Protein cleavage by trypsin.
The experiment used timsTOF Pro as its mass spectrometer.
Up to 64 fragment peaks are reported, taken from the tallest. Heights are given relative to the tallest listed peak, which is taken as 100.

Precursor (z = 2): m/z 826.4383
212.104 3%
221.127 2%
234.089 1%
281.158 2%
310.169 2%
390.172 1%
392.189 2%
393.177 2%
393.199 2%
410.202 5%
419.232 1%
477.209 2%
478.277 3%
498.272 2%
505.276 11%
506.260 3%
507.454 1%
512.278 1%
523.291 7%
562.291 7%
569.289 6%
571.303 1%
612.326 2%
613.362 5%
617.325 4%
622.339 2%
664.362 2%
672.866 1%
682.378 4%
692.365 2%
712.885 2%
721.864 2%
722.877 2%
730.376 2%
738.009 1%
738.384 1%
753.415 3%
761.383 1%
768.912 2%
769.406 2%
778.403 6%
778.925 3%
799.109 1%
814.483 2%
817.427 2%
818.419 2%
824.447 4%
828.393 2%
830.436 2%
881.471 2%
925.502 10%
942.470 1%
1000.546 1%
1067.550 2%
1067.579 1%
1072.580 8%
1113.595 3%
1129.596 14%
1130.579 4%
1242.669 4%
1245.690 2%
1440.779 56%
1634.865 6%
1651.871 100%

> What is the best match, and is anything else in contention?
PNPTIGFTAALGTTYK (confidence 0.98)

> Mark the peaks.
b2 212.104
a3 281.158
b4-H2O 392.189
b4-NH3 393.177
b4 410.202
internal-TIGF 419.232
b5-H2O 505.276
b5-NH3 506.260
y4 512.278
b5 523.291
b6-H2O 562.291
y5 569.289
y6-H2O 664.362
y6 682.378
y7 753.415
y15-H2O++ 768.912
y15-NH3++ 769.406
p-H2O++ 817.427
y8 824.447
y9 925.502
y10 1072.580
y11 1129.596
y12 1242.669
y14 1440.779
p 1651.871

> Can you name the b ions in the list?
b2, b4 and b5.